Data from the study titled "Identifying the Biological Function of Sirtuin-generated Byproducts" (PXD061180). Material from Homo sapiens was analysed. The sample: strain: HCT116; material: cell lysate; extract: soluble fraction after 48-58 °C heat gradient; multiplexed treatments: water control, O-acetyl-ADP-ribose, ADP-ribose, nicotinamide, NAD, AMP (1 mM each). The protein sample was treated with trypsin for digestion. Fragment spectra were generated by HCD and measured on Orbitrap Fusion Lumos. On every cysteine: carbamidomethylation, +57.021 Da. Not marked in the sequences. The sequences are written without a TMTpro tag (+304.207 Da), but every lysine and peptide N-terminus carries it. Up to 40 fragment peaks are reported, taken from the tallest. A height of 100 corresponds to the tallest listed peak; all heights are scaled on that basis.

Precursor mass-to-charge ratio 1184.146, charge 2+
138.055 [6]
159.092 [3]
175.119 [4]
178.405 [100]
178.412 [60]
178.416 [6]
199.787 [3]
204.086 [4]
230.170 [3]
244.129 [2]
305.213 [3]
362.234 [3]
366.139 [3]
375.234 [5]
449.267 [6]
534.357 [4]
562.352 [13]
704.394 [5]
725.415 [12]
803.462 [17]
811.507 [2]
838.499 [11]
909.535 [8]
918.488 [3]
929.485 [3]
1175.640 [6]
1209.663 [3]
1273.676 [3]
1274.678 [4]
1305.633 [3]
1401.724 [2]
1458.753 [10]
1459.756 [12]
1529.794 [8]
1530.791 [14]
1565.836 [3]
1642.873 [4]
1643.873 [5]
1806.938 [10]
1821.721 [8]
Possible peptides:
1) GSIYLAGQNIQDVSLESLR | 99%
Elemental formula: C97[13C]7H172N26[15N]2O34
Monoisotopic mass: 2366.2766 Da
Bond coverage: 13 of 18
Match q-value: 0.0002
Source protein: Iron-sulfur clusters transporter ABCB7, mitochondrial (ABCB7, O75027)
Position in protein: 527-545
Protein's organism: Homo sapiens
Neutral mass: 2366.277 Da
Order taken from the database: N9-Q11, S14-E16, S17-L18
Identified fragments: 175.12 [y1 +R], 375.23 [y3 +SL], 704.39 [y6 +SLE], 803.46 [y7 +V], 918.49 [y8 +D], 1273.68 [y11 +NIQ], 1401.72 [y12 +Q], 1458.75 [y13 +G], 1529.79 [y14 +A], 1642.87 [y15 +L], 362.23 [b1 +G], 449.27 [b2 +S], 562.35 [b3 +I], 725.42 [b4 +Y], 838.50 [b5 +L], 909.54 [b6 +A], 534.36 [a3], 1175.64 [precursor-NH3(2+)], 305.21 [whole tag], 1274.68 [y11+i], 1459.76 [y13+i], 1530.79 [y14+i], 1643.87 [y15+i]